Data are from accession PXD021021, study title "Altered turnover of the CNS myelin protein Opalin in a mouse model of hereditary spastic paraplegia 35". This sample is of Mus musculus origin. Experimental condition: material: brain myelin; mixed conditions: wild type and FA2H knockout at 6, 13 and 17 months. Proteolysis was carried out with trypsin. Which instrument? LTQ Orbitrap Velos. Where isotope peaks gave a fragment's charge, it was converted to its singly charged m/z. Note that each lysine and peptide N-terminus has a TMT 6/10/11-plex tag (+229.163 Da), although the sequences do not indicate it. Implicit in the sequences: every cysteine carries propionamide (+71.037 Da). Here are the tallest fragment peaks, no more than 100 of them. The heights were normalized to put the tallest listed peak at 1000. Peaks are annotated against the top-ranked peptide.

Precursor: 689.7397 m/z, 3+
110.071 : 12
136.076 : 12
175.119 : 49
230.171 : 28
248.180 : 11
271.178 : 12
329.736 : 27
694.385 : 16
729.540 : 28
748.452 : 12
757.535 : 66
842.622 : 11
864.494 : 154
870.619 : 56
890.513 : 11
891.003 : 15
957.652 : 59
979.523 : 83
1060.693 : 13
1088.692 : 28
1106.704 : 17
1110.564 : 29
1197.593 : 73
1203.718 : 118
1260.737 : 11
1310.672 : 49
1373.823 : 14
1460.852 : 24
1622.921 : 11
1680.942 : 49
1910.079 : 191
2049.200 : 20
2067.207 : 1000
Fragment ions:
m/z 175.119: y(1)
m/z 694.385: y(6)
m/z 864.494: y(8)
m/z 979.523: y(9)
m/z 1110.564: y(10)
m/z 1197.593: y(11)
m/z 1310.672: y(12)
m/z 329.736: b(2) 2+
m/z 757.535: b(3)
m/z 870.619: b(4)
m/z 957.652: b(5)
m/z 1088.692: b(6)
m/z 1203.718: b(7)
m/z 1260.737: b(8)
m/z 1373.823: b(9)
m/z 1460.852: b(10)
m/z 1680.942: b(12)
m/z 890.513: b(13) 2+
m/z 271.178: y(2)-NH3
m/z 729.540: a(3)
m/z 842.622: a(4)
m/z 1060.693: a(6)
m/z 2067.207: p
m/z 136.076: immonium Y
m/z 230.171: intact tag
Likeliest peptide: KAVLSMN[Deamidated]GLSYGVIR
Est. probability: 0.99
Modifications: deamidation on N7 | Chemical formula: C87[13C]8H161N21[15N]2O25S | Error: +0.4 ppm | Intensity explained: 87% | Backbone bonds with an ion: 12 of 14 | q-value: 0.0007 | Protein match: Disco-interacting protein 2 homolog A (Dip2a, Q8BWT5) | Location: 642-656 | Neutral mass: 2066.197 Da